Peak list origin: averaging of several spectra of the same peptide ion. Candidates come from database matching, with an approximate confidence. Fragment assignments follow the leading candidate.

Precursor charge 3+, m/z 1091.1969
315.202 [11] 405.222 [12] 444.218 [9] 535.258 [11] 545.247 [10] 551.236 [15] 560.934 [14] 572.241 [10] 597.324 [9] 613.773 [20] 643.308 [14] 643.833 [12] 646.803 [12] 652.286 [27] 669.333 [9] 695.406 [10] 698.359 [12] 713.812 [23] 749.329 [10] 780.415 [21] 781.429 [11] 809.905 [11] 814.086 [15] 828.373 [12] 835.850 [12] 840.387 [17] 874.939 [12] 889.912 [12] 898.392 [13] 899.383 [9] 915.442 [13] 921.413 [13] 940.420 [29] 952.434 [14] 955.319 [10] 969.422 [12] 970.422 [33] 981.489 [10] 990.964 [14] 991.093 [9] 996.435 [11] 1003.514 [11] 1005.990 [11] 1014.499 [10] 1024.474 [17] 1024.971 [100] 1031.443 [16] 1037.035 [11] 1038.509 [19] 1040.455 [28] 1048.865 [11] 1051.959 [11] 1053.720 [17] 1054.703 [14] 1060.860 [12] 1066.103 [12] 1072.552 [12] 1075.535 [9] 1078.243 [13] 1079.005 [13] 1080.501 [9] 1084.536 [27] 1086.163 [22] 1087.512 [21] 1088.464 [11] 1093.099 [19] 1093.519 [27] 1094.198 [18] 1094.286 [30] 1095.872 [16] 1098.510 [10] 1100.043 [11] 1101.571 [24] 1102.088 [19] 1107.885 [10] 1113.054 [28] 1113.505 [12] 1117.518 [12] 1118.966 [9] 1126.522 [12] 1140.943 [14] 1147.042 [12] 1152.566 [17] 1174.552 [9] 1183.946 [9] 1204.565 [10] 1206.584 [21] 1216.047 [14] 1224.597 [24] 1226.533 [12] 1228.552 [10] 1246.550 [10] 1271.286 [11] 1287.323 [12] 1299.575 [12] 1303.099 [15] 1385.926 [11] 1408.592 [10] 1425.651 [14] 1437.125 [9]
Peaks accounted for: y4 (551.236), y10^2 (613.773), y5 (652.286), b7 (780.415), b7 iso1 (781.429), y7 (898.392), y7 iso1 (899.383), y17^2 (940.420), y8 (969.422), b10 (981.489), y19^2 (1024.474), b11 (1038.509), y9 (1040.455), y21^2 (1117.518), y23^2 (1174.552), b13-H2O (1206.584), b13 (1224.597), y10 (1226.533), y25^2 (1246.550), y26^2 (1303.099), y12-NH3 (1408.592), y12 (1425.651)
Proposed sequence: YFIGSVLSGGGSVPAPQASAQAWAAM(ox)VTEM(ox)QK
Chance of being right: 90%
PTMs: oxidation on M26 and oxidation on M30; Chemical formula: C144H223N37O46S2; Calculated monoisotopic mass: 3270.5689 Da; Order not fixed by the main ion series: Y1-V6, S8-G9, S12-V13, P14-A15, P16-A20, Q21-A22, M26-V27, E29-K32

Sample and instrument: This sample is of Zea mays origin. Precursors were fragmented using CID.